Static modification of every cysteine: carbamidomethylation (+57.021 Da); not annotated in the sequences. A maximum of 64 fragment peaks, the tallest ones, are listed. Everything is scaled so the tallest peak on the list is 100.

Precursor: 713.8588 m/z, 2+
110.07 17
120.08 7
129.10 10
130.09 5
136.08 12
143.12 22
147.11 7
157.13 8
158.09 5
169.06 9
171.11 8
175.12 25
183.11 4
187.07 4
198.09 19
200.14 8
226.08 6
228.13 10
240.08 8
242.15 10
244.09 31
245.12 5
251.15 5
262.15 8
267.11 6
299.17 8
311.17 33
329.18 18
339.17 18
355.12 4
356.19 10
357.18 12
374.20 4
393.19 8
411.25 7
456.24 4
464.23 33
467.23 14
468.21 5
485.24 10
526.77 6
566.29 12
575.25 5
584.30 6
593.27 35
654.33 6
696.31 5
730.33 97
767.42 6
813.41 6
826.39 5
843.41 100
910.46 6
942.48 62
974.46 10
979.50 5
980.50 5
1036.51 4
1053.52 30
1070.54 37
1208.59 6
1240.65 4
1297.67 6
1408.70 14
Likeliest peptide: EGGLQVLHEAMSR
Reliability: 0.99
Alternative assignments: none in contention
Mods: none; Molecular formula: C59H99N19O20S; Calculated monoisotopic mass: 1425.7034 Da; Error: -0.3 ppm; Share of listed intensity explained: 77%; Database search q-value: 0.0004; Precursor neutral mass: 1425.703 Da
Marked peaks: H immonium (110.07), int(GL-CO) (143.12), y1-NH3 (158.09), b2-H2O (169.06), int(GL) (171.11), y1 (175.12), b2 (187.07), int(QV-CO) (200.14), b3-H2O (226.08), int(QV) (228.13), int(LQ) (242.15), b3 (244.09), y2-NH3 (245.12), int(LH) (251.15), y2 (262.15), int(HE) (267.11), int(GLQ) (299.17), a4 (329.18), b4-H2O (339.17), int(GGLQ) (356.19), b4 (357.18), y3 (393.19), y4 (464.23), b5-H2O (467.23), b5 (485.24), y9-H2O²⁺ (526.77), b6-H2O (566.29), b6 (584.30), y5 (593.27), y6 (730.33), y7-NH3 (826.39), y7 (843.41), y8 (942.48), y9-NH3 (1053.52), y9 (1070.54), y11 (1240.65), y12 (1297.67)

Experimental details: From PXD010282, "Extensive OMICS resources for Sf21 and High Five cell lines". The study covers Spodoptera frugiperda and Trichoplusia ni. Recorded for this sample: strain: Sf21; material: cells; extract: tryptic peptides, high pH reversed-phase prefractionated; method: MaxQuant Andromeda peak list, HCD FTMS. Proteins were cut into peptides with trypsin. Multiply charged fragments may be listed at their singly charged m/z, since the data were charge-deconvoluted.